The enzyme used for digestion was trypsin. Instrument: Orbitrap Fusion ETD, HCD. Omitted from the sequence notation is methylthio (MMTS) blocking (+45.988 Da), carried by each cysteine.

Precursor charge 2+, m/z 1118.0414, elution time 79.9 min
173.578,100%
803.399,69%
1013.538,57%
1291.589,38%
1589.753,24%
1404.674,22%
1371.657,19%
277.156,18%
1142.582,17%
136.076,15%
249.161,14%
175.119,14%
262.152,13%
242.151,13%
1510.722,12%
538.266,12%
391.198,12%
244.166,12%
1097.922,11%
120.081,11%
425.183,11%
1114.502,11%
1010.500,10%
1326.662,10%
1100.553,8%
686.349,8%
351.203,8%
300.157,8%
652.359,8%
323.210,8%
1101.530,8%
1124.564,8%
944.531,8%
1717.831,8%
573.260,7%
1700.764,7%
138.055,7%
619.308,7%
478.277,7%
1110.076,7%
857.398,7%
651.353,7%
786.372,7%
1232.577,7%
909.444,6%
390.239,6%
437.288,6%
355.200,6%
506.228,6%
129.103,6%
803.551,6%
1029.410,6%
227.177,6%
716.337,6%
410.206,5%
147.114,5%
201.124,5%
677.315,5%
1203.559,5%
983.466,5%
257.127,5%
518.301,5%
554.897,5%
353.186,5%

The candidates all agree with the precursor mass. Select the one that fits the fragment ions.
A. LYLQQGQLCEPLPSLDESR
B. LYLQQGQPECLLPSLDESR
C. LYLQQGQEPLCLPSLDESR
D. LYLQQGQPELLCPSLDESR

The answer is A. The b and y ions that match come to 15 for A, 11 for B, 11 for C and 11 for D.

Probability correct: 99%
Ion assignments: y1+ (175.119) | y2+ (262.152) | y3+ (391.198) | y4+ (506.228) | y5+ (619.308) | y7+ (803.399) | y9+ (1013.538) | y10+ (1142.582) | y11+ (1291.589) | y12+ (1404.674) | y14+ (1589.753) | y15+ (1717.831) | b2+ (277.156) | b3+ (390.239) | b4+ (518.301) | b8+ (944.531) | y7-NH3+ (786.372) | y10-H2O+ (1124.564) | y15-NH3+ (1700.764) | b6-NH3+ (686.349) | a2+ (249.161) | internal-SL (201.124) | internal-LQ (242.151) | internal-QQ (257.127) | imm Y (136.076)